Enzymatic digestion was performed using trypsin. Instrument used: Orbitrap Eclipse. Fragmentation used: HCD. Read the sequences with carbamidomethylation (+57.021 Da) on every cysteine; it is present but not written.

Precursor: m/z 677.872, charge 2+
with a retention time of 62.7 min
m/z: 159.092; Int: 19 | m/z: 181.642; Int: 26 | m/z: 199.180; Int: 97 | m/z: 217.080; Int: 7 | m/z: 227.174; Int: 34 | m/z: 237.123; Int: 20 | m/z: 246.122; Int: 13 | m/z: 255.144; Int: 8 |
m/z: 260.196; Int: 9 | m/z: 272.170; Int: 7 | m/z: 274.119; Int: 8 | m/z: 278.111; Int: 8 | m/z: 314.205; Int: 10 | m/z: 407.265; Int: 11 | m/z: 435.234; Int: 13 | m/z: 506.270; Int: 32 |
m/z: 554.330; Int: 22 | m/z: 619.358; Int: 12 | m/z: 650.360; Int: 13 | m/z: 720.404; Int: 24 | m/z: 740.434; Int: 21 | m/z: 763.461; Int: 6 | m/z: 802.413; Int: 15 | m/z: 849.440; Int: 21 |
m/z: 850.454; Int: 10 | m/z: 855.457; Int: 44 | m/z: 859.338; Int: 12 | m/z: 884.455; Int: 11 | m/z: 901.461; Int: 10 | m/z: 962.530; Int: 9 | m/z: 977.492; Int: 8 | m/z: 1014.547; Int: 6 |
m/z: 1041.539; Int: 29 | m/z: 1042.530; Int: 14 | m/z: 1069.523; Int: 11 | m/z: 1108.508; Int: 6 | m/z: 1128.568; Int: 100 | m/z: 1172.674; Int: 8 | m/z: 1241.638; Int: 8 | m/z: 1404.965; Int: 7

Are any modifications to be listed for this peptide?
No, nothing to report.

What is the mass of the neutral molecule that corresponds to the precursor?
A neutral mass of 1353.729 Da follows from (m/z − 1.00728) × 2.

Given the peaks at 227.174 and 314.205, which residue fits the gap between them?
It works out to 87.031, which fits serine (S) (residue mass 87.032).

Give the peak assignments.
  260.196 y2 +IK
  407.265 y3 +F
  554.330 y4 +F
  740.434 y6 +SV
  855.457 y7 +D
  1041.539 y8 +W
  1128.568 y9 +S
  1241.638 y10 +L
  227.174 b2 +LL
  314.205 b3 +S
  199.180 a2
  246.122 int(SW-CO)
  274.119 int(SW)
  159.092 imm W

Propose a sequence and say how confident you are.
LLSWDSVFFIK
Match confidence: almost certain
Lower-ranked matches: none in contention

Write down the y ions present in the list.
y2, y3, y4, y6, y7, y8, y9 and y10.

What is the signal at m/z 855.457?
The ion y7 gives the peak at m/z 855.457; it corresponds to the last 7 residues (DSVFFIK), charge 1+.

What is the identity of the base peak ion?
The ion observed at m/z 1128.568 is y9. It represents the last 9 residues (SWDSVFFIK), charge 1+.

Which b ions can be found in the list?
b2 and b3.